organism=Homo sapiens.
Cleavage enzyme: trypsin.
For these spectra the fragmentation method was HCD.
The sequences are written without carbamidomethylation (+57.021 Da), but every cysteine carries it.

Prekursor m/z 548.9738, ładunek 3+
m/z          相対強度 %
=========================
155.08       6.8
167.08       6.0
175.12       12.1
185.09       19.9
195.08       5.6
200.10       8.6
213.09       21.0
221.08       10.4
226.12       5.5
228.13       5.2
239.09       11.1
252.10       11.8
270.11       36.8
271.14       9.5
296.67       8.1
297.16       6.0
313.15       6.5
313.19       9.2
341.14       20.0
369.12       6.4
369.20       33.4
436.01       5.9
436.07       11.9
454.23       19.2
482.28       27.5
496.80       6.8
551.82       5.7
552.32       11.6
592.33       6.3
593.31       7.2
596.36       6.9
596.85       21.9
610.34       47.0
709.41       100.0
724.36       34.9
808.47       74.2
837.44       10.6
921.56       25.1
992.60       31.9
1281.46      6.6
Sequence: DPGALAQALVVQLGHR
Est. probability: 99%
Calculated monoisotopic mass: 1643.9107 Da
From protein: Proline-rich protein 30 (PRR30, Q53SZ7)
Measured neutral mass: 1643.900 Da
Fragment annotation:
* 175.12 = y_1
* 369.20 = y_3
* 482.28 = y_4
* 610.34 = y_5
* 709.41 = y_6
* 808.47 = y_7
* 921.56 = y_8
* 992.60 = y_9
* 496.80 = y_9^2
* 596.36 = y_11^2
* 213.09 = b_2
* 270.11 = b_3
* 341.14 = b_4
* 454.23 = b_5
* 724.36 = b_8
* 837.44 = b_9
* 593.31 = y_5-NH3
* 297.16 = y_5-NH3^2
* 552.32 = y_10-NH3^2
* 195.08 = b_2-H2O
* 252.10 = b_3-H2O
* 185.09 = a_2
* 313.15 = a_4
* 155.08 = int(PG)
* 200.10 = int(AQ)
* 226.12 = int(PGA)
* 228.13 = int(VQ)
* 271.14 = int(AQA)
* 313.19 = int(LAQ)